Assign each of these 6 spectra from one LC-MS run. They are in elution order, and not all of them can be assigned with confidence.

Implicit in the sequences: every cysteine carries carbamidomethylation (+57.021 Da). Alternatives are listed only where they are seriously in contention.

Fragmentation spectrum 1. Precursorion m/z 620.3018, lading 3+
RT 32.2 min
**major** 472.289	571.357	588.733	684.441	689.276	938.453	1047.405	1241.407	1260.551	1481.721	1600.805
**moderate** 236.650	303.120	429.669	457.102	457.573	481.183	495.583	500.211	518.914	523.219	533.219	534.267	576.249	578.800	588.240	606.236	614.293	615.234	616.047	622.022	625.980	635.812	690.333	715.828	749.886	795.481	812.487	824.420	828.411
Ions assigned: y(4) = 472.289; y(4)(2+) = 236.650; y(5) = 571.357; y(6) = 684.441; b(7) = 689.276; b(10) = 1047.405; b(11)(2+) = 588.240; y(7)-NH3 = 795.481; b(8)-NH3(2+) = 429.669
What it could be:
  HHDGAGNWGDQIVPTVR	strong
Backbone bonds with an ion: 5 of 16
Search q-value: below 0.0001
Protein match: Uncharacterized protein (CCNA_01842, A0A0H3CAF8)
Protein's organism: Caulobacter vibrioides

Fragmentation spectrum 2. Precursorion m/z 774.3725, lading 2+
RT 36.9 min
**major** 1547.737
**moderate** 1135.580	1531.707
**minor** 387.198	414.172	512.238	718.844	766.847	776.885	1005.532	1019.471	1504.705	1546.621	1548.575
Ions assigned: y(3) = 387.198; y(9) = 1005.532; b(5) = 414.172; precursor = 1547.737
What it could be:
  NGNAGEFTGLLSPDR	weak

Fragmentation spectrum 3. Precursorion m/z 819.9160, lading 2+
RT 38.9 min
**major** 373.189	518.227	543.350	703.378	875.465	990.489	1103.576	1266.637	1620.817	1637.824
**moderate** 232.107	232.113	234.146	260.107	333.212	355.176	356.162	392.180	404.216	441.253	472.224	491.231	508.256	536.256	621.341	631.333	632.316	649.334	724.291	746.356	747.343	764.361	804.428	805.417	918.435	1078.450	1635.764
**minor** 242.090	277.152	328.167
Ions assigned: y(2) = 234.146; y(3) = 333.212; y(5) = 543.350; y(6) = 703.378; y(7) = 804.428; y(8) = 875.465; y(9) = 990.489; y(10) = 1103.576; y(11) = 1266.637; b(2) = 260.107; b(3) = 373.189; b(4) = 536.256; b(5) = 649.334; b(6) = 764.361; b(3)-H2O = 355.176; b(3)-NH3 = 356.162; b(5)-H2O = 631.333; b(5)-NH3 = 632.316; b(6)-H2O = 746.356; b(6)-NH3 = 747.343; b(8)-H2O = 918.435; a(2) = 232.113; a(4) = 508.256; a(5) = 621.341; internal-IY = 277.152; internal-YLD = 392.180; internal-TCPL = 472.224
What it could be:
  QMIYLDATCPLVSK	very strong
Backbone bonds with an ion: 10 of 13
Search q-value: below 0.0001
Protein match: 4-hydroxy-3-methylbut-2-enyl diphosphate reductase (ispH, Q9A345)
Protein's organism: Caulobacter vibrioides

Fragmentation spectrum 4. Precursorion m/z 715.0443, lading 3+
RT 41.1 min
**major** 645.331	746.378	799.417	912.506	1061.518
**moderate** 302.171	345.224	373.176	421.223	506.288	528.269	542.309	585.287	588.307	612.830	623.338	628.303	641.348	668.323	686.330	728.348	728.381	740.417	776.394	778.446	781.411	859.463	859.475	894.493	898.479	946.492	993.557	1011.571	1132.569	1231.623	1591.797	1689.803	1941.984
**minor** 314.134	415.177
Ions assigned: y(3) = 345.224; y(5) = 588.307; y(6) = 645.331; y(7) = 746.378; y(8) = 859.463; y(9) = 946.492; y(10) = 1061.518; y(11) = 1132.569; y(12) = 1231.623; b(6) = 585.287; b(7) = 686.330; b(8) = 799.417; b(9) = 912.506; b(10) = 1011.571; y(6)-NH3 = 628.303; y(8)-H2O(2+) = 421.223; y(19)-NH3 = 1941.984; b(7)-H2O = 668.323; b(8)-H2O = 781.411; b(9)-H2O = 894.493; b(10)-H2O = 993.557; internal-SLT = 302.171; internal-PSE = 314.134; internal-PSETI = 528.269; internal-PSETIL = 641.348
What it could be:
  IASPSETILVADSLTGQDAVR	very strong
Backbone bonds with an ion: 12 of 20
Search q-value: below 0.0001
Protein match: Signal recognition particle protein (srp, A0A0H3CCF4)
Protein's organism: Caulobacter vibrioides

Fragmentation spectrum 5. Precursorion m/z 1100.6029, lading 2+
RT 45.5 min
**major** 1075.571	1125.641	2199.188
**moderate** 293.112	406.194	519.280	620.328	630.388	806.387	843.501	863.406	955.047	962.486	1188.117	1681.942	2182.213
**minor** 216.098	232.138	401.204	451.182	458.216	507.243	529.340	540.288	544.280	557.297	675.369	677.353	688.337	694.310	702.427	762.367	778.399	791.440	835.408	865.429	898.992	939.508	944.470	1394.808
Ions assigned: y(2) = 232.138; y(5) = 529.340; y(6) = 630.388; y(9) = 843.501; y(12) = 1125.641; y(15) = 1394.808; y(18) = 1681.942; b(2) = 293.112; b(3) = 406.194; b(4) = 519.280; b(5) = 620.328; b(6) = 677.353; b(7) = 806.387; b(8) = 863.406; b(9) = 962.486; b(10) = 1075.571; b(9)-H2O = 944.470; a(7) = 778.399; internal-LTGE = 401.204
What it could be:
  YEILTGEGVLPGQAAATALLGR	very strong
Backbone bonds with an ion: 13 of 21
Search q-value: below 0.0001
Protein match: FkbM methyltransferase family protein (CCNA_01165, A0A0H3C7G3)
Protein's organism: Caulobacter vibrioides

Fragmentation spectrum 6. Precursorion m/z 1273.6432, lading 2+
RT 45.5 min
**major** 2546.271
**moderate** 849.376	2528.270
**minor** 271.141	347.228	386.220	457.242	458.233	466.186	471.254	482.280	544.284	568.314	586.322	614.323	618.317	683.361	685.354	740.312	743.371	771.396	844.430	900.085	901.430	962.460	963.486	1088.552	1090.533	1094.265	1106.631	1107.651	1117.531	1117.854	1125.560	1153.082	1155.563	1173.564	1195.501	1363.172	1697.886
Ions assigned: y(6) = 618.317; y(8) = 849.376; y(9) = 962.460; y(22)(2+) = 1088.552; b(5) = 458.233; b(7) = 614.323; b(8) = 685.354; b(18) = 1697.886; a(7) = 586.322; precursor = 2546.271
What it could be:
  VEAASGVAGTTLDDALLIACGEGSIR	strong
Backbone bonds with an ion: 7 of 25
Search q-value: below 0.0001
Protein match: Methionyl-tRNA formyltransferase (fmt, B8GYF1)
Protein's organism: Caulobacter vibrioides

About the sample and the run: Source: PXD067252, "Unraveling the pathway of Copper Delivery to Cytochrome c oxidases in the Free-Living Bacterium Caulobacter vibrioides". The sample was sourced from Caulobacter vibrioides NA1000. Proteolysis: trypsin. Measured on timsTOF Pro.